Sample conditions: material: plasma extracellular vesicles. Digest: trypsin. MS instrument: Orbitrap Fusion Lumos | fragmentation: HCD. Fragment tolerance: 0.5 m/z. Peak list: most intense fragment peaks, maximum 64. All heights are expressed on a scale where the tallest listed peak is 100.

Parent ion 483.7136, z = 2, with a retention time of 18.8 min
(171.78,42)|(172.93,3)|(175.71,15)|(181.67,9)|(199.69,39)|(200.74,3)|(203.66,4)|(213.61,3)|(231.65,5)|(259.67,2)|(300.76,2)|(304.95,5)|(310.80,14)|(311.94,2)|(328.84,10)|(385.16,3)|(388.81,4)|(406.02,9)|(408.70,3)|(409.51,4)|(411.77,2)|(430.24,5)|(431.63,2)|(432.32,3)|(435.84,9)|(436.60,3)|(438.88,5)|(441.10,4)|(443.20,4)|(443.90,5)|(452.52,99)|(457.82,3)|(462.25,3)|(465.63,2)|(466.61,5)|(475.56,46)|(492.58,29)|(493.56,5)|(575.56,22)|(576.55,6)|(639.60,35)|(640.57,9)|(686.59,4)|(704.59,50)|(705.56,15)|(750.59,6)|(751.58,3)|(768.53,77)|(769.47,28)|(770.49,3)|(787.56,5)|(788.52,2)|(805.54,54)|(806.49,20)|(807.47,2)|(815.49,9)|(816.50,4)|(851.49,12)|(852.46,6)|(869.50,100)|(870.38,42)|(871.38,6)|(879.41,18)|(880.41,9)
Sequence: PTEM[Oxidation]STER
Assignment confidence: good
Chemical formula: C37H63N11O17S | Calculated mass: 965.4124 Da | Explained intensity: 36% | Bonds covered: 4 of 7 | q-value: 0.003
Matched peaks: 869.50 y7; 768.53 y6; 870.38 y7 isotope; 639.60 y5; 492.58 y4; 769.47 y6 isotope; 851.49 y7-18; 640.57 y5 isotope; 750.59 y6-18; 852.46 y7-18 isotope; 493.56 y4 isotope